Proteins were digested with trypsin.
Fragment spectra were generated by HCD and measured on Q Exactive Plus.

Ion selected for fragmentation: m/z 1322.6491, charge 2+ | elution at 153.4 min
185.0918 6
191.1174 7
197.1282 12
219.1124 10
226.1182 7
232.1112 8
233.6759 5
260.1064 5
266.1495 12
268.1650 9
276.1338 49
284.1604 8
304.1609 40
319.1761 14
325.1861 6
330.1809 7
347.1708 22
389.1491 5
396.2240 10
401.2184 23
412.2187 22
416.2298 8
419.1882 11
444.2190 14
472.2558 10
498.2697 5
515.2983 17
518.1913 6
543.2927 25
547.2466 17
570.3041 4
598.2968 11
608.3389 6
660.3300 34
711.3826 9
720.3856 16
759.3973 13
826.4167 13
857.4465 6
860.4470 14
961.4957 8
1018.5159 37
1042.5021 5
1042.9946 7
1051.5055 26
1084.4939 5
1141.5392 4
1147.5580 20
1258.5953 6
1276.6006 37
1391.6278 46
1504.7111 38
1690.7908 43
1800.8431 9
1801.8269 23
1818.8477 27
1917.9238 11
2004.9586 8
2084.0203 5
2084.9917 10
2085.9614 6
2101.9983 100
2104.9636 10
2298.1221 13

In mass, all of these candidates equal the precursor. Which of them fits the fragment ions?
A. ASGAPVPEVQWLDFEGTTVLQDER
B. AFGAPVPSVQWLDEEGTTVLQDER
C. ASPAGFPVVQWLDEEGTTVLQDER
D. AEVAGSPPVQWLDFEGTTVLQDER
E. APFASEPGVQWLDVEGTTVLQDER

Which one? B, AFGAPVPSVQWLDEEGTTVLQDER.

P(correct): 0.99
Annotated peaks: y18 (2101.9983) | b3 (276.1338) | y12 (1391.6278) | y14 (1690.7908) | y2 (304.1609) | y13 (1504.7111) | y11 (1276.6006) | y9 (1018.5159) | y5 (660.3300) | y15 (1818.8477) | y18++ (1051.5055) | b6 (543.2927) | y15-NH3 (1801.8269) | internal PSVQ (412.2187) | b4 (347.1708) | y10 (1147.5580) | a6 (515.2983) | y4 (547.2466) | a4 (319.1761) | y7 (860.4470) | b5 (444.2190) | y6 (759.3973) | y20 (2298.1221) | internal VPS-H2O (266.1495) | internal PV (197.1282) | y3 (419.1882) | internal PSVQW (598.2968) | y16 (1917.9238) | y18-NH3 (2084.9917) | b2 (219.1124) | internal PSVQWL (711.3826) | internal APV (268.1650) | y15-H2O (1800.8431) | y8 (961.4957) | y17 (2004.9586) | internal VPS (284.1604) | a5 (416.2298) | internal GAP (226.1182) | y18-NH3++ (1042.9946) | a2 (191.1174) | y11-H2O (1258.5953) | internal PVPSVQ (608.3389) | internal PS (185.0918) | internal GAPV (325.1861) | y18-H2O++ (1042.5021)